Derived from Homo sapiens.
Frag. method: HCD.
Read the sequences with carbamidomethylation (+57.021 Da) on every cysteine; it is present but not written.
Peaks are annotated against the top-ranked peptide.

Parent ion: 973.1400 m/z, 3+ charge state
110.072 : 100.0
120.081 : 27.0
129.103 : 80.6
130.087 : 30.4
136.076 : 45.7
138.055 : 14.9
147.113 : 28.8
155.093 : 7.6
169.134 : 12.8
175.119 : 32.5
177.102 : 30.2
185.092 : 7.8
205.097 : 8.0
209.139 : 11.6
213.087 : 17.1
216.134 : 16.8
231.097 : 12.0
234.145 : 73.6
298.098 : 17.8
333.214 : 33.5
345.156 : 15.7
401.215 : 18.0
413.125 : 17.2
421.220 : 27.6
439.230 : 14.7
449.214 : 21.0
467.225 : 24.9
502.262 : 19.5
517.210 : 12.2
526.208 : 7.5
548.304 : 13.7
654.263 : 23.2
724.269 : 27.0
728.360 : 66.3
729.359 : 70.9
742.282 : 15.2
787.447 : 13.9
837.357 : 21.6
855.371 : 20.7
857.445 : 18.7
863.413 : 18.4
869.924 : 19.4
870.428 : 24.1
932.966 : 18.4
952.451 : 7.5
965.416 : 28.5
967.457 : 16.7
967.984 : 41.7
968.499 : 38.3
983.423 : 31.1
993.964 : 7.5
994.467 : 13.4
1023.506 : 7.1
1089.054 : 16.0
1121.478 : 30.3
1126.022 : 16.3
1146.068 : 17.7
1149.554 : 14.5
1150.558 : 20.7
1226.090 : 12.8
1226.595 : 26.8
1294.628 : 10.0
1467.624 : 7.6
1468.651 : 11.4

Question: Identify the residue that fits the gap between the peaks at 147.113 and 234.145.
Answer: Here the gap is 87.032, a match for serine (S) with its residue mass of 87.032.

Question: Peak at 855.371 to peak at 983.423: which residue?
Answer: A difference of 128.052 is observed; it matches glutamine (Q), residue mass 128.059.

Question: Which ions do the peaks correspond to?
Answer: {"110.072": "H immonium", "129.103": "y1-H2O", "130.087": "y1-NH3", "136.076": "Y immonium", "147.113": "y1", "213.087": "b2-H2O", "216.134": "y2-H2O", "231.097": "b2", "234.145": "y2", "298.098": "int(HC)", "333.214": "y3", "413.125": "int(HCD)", "439.230": "a4", "449.214": "b4-H2O", "467.225": "b4", "517.210": "int(CDLQ)", "526.208": "int(HCDL)", "548.304": "y5", "724.269": "b6-H2O", "742.282": "b6", "837.357": "b7-H2O", "855.371": "b7", "863.413": "y23^3", "869.924": "y16^2", "870.428": "y16^2 13C", "952.451": "b17^2", "965.416": "b8-H2O", "967.457": "p-NH3^3", "967.984": "y18^2", "983.423": "b8", "993.964": "b18-H2O^2", "994.467": "b18-NH3^2", "1023.506": "y19-NH3^2", "1126.022": "b20-H2O^2", "1146.068": "y21^2", "1226.090": "y22^2", "1226.595": "y22^2 13C", "1294.628": "y23^2"}

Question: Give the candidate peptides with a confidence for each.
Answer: ETVHCDLQPVGPERGEVTYTTSQVSK (confident)